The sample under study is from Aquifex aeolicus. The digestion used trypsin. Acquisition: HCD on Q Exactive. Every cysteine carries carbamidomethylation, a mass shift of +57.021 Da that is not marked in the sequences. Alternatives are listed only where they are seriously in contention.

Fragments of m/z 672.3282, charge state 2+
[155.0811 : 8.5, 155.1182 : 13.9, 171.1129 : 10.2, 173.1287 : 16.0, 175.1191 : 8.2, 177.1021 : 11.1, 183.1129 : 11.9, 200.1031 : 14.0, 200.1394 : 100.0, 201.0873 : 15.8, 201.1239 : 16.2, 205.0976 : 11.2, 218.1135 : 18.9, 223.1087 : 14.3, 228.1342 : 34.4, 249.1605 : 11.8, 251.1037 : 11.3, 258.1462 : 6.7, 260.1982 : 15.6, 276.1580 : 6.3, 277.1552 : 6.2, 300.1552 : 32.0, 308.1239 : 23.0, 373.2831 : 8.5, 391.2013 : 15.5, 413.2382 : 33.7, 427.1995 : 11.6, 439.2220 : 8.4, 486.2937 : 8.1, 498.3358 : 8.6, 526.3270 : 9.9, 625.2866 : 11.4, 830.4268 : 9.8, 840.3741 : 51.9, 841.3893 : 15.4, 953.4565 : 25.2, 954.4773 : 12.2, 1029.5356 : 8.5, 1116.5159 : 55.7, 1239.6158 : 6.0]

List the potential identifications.
NIYISQGEYEK 0.99

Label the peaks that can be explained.
m/z 200.1394: a2
m/z 1116.5159: y9
m/z 840.3741: y7
m/z 228.1342: b2
m/z 953.4565: y8
m/z 201.1239: int IS
m/z 173.1287: int IS-CO
m/z 391.2013: b3
m/z 183.1129: int IS-H2O
m/z 249.1605: int IY-CO
m/z 625.2866: y5
m/z 439.2220: y3
m/z 258.1462: y2-H2O
m/z 276.1580: y2
m/z 277.1552: int IY

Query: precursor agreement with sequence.
The calculated m/z comes out at 672.3275, for an error of +1.0 ppm.